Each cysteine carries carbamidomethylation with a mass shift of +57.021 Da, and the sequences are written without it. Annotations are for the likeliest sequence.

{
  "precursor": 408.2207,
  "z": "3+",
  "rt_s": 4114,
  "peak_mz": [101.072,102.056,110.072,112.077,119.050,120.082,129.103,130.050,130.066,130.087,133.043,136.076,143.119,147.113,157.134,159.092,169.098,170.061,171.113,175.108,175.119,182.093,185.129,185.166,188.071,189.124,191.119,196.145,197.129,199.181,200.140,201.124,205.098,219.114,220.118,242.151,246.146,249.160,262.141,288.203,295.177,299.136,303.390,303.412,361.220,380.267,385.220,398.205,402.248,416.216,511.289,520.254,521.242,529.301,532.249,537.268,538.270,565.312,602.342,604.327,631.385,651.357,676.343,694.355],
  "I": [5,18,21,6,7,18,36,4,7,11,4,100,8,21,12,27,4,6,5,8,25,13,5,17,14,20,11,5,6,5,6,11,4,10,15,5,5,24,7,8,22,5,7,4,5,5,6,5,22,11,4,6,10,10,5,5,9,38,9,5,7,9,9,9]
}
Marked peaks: immonium E at 102.056 | immonium Y at 136.076 | y1 at 175.119 | y2 at 288.203 | y3-17 at 385.220 | b4-18 at 398.205 | y3 at 402.248 | b4 at 416.216 | b5-18 at 511.289 | b5 at 529.301 | y4 at 565.312 | y5-18 at 676.343 | y5 at 694.355
Match: KSAELEYNLR, probability 0.99
Molecular formula: C53H87N15O18
Calculated mass: 1221.6354 Da
Error: +4.0 ppm
Explained intensity: 34%
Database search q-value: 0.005
Protein match: Calcium uniporter protein, mitochondrial (MCU, Q8IQ70)
Protein positions: 322-331
Taxon: Drosophila melanogaster

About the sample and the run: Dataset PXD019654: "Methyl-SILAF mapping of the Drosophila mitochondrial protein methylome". The sample derives from Drosophila melanogaster. Digestion of the proteins employed trypsin. Fragment ions were generated by HCD.